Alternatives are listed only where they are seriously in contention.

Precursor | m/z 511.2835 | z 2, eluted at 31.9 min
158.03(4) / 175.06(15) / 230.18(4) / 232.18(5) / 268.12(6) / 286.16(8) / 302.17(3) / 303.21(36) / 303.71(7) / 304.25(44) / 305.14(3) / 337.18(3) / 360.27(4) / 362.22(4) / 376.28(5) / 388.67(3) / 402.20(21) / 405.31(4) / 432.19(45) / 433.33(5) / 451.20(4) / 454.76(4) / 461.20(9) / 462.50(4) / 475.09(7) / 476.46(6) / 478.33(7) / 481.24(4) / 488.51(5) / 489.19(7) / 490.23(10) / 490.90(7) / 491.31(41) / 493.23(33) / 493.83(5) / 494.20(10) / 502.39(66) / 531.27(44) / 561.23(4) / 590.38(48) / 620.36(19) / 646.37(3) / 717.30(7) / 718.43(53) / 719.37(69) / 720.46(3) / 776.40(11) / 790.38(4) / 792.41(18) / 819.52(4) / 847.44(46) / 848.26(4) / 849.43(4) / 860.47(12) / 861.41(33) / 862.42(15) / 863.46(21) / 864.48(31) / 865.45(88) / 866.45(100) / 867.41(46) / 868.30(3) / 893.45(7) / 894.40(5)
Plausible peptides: {"(+304.21)-GVEEGAR": "99%"}
Modified residues: a TMTpro tag on the N-terminus; Chemical formula: C36[13C]7H73N11[15N]2O15; Calculated monoisotopic mass: 1020.5525 Da; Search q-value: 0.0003; Protein: Aldehyde dehydrogenase (KY5_1575c, A0A291Q520); Location: 329-335; Measured neutral mass: 1020.552 Da; Order not fixed by the main ion series: none
Identified fragments: 158.03 = y1-NH3 | 175.06 = y1 | 286.16 = y3-NH3 | 303.21 = y3 | 362.22 = b1 | 432.19 = y4 | 461.20 = b2 | 502.39 = precursor-H2O 2+ | 561.23 = y5 | 590.38 = b3 | 719.37 = b4 | 720.46 = b4 M+1 | 776.40 = b5 | 847.44 = b6 | 848.26 = b6 M+1

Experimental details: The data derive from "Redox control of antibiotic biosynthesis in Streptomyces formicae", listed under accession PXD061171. Sample species: Streptomyces formicae. Recorded for this sample: material: whole-cell biomass; medium: SFM agar; time: 5 days growth. Proteins were subjected to digestion with trypsin. Instrument: Orbitrap Eclipse; fragmentation: CID. The fragment scans are low resolution (about ±0.5 m/z).